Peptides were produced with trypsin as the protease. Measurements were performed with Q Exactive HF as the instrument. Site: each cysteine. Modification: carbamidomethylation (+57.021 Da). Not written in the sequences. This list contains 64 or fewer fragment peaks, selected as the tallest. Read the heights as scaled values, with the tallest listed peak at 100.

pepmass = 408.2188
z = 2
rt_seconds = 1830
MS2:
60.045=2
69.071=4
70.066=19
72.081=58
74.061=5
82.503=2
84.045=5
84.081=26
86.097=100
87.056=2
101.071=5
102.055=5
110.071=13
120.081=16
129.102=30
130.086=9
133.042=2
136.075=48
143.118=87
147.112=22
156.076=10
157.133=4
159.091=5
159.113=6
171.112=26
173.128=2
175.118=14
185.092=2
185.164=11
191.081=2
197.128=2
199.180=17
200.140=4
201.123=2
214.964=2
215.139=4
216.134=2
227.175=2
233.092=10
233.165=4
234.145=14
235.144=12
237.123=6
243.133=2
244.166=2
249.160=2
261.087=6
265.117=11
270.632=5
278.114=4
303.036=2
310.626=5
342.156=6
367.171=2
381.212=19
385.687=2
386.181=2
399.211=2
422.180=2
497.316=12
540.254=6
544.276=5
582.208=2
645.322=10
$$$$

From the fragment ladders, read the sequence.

The neutral mass is 814.423 Da for the 2+ precursor at m/z 408.2188.

y series (read from the C-terminus; start 19.018, water plus a proton):
y1 147.112: +128.094 = K
y2 234.145: +87.033 = S
y3 381.212: +147.067 = F
y4 544.276: +163.064 = Y
y5 645.322: +101.046 = T
Between the last y ion and the whole peptide (MH+): 170.11 = a gap (could be A + V, or G + L/I, in either order)

The steps fix [170.11 Da]TYFSK, where a mass stands for residues that they leave open.

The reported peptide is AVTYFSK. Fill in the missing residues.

AV weighs 170.106, for the gap of 170.11.
Calculated mass 814.423 Da; observed 814.423 Da.

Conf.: firm
Peak labels: 60.045 -> S immonium, 72.081 -> V immonium, 74.061 -> T immonium, 84.081 -> K-17 immonium, 120.081 -> F immonium, 129.102 -> y1-18, 130.086 -> y1-17, 136.075 -> Y immonium, 143.118 -> a2, 147.112 -> y1, 171.112 -> b2, 173.128 -> internal-VT-28, 201.123 -> internal-VT, 216.134 -> y2-18, 234.145 -> y2, 237.123 -> internal-TY-28, 244.166 -> a3, 265.117 -> internal-TY, 381.212 -> y3, 399.211 -> prec-18^2, 544.276 -> y4, 645.322 -> y5